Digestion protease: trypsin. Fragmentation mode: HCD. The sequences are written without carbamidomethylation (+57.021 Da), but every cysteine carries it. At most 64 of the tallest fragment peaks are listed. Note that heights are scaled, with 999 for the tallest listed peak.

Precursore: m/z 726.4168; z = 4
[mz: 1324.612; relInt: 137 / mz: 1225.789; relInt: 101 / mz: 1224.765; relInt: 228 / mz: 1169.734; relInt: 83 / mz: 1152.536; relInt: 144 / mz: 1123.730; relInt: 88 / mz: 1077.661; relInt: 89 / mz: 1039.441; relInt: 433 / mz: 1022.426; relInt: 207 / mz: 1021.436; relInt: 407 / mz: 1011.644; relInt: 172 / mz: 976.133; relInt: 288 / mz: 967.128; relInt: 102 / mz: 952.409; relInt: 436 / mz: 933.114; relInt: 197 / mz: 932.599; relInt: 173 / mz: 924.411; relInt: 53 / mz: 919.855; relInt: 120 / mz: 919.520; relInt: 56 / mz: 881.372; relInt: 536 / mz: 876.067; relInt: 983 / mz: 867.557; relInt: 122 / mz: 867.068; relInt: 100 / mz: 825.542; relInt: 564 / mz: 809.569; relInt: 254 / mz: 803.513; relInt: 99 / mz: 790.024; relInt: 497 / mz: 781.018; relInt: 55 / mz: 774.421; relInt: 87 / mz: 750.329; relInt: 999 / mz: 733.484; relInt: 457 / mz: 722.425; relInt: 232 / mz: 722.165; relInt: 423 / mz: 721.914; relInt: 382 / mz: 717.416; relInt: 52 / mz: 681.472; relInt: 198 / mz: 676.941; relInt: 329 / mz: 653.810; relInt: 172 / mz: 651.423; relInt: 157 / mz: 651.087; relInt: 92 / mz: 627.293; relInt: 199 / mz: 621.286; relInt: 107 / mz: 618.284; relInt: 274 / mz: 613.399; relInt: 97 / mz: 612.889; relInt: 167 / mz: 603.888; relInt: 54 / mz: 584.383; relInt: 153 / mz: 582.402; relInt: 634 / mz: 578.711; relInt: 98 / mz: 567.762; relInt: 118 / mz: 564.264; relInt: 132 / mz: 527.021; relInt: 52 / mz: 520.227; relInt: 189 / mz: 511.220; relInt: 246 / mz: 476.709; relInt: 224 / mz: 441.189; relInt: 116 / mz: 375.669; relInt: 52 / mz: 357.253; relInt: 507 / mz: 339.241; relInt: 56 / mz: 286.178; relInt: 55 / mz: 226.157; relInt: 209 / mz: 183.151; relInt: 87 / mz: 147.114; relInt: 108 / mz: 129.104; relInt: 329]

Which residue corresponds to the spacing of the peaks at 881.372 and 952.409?
With a residue mass of 71.037, alanine (A) matches the gap of 71.037.

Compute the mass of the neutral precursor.
Taking the proton mass 1.00728 off the m/z and then multiplying by 4 gives 2901.638 Da.

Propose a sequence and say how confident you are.
RMFEGEMASLTAILKTNTVKVPKPIK
Probability correct: 0.99
Other contenders: n/a

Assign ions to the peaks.
y1 (147.114); y3 (357.253); y5 (582.402); y6 (681.472); y7 (809.569); y10 (1123.730); y11 (1224.765); y11²⁺ (612.889); y12²⁺ (676.941); y13²⁺ (733.484); y14²⁺ (790.024); y14³⁺ (527.021); y15²⁺ (825.542); y16²⁺ (876.067); y16³⁺ (584.383); y18²⁺ (976.133); y18³⁺ (651.087); y19²⁺ (1011.644); b4 (564.264); b5 (621.286); b6 (750.329); b6²⁺ (375.669); b7 (881.372); b7²⁺ (441.189); b8 (952.409); b8²⁺ (476.709); b9 (1039.441); b9²⁺ (520.227); b10 (1152.536); b11²⁺ (627.293); b12 (1324.612); b21³⁺ (774.421); b25³⁺ (919.520); y1-H2O (129.104); y3-H2O (339.241); y11-H2O²⁺ (603.888); y14-H2O²⁺ (781.018); y16-H2O²⁺ (867.068); y16-NH3²⁺ (867.557); y18-H2O²⁺ (967.128); b9-H2O (1021.436); b9-NH3 (1022.426); b9-H2O²⁺ (511.220); b10-H2O²⁺ (567.762); b11-H2O²⁺ (618.284); b12-H2O²⁺ (653.810); a8 (924.411); prec-H2O⁴⁺ (721.914); prec-NH3⁴⁺ (722.165); int. PK (226.157); int. LTA (286.178); y18³⁺+i (651.423); b25³⁺+i (919.855)

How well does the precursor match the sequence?
Theoretical m/z 726.4119; mass error +6.8 ppm.

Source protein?
Ketosamine-3-kinase (FN3KRP, Q9HA64), residues 50 to 75.

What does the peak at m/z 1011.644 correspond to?
The peak at m/z 1011.644 is the ion y19²⁺, which here means the last 19 residues (ASLTAILKTNTVKVPKPIK), charge 2+.